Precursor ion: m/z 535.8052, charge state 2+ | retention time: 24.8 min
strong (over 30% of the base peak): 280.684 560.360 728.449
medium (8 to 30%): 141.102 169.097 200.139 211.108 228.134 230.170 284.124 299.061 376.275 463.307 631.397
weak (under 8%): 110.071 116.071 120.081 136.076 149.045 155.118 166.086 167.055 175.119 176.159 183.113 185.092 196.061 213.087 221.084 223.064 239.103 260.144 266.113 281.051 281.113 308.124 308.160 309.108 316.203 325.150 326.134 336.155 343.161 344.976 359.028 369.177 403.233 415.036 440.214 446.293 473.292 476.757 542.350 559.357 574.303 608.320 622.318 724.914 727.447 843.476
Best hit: NLDPAPSK(+229.16)
Match probability: 0.99
Modifications: a TMT 6/10/11-plex tag on K8; Formula: C44[13C]4H80N11[15N]O15; Intensity explained: 71%; Measured neutral mass: 1069.596 Da; Residues whose order the peaks leave open: N1-L2
Annotation: 141.10 (int(PA-CO)), 169.10 (int(PA)), 185.09 (int(PS)), 200.14 (a2), 211.11 (b2-NH3), 213.09 (int(DP)), 228.13 (b2), 230.17 (tag ion), 284.12 (int(DPA)), 316.20 (y4^2), 325.15 (b3-H2O), 326.13 (b3-NH3), 343.16 (b3), 376.28 (y1), 440.21 (b4), 463.31 (y2), 542.35 (y3-H2O), 560.36 (y3), 631.40 (y4), 728.45 (y5), 843.48 (y6)

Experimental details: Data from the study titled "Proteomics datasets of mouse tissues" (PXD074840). The origin of the sample is Mus musculus. Tissue lysis in RIPA, acetone precipitation, trypsin digestion, TMT11plex labelling, ZIC-HILIC glycopeptide enrichment; Vanquish Neo nanoLC, Orbitrap Exploris 240, DDA stepped HCD. The peptides come from proteins digested with trypsin. Note that the data were acquired on Orbitrap Exploris 240 with HCD fragmentation.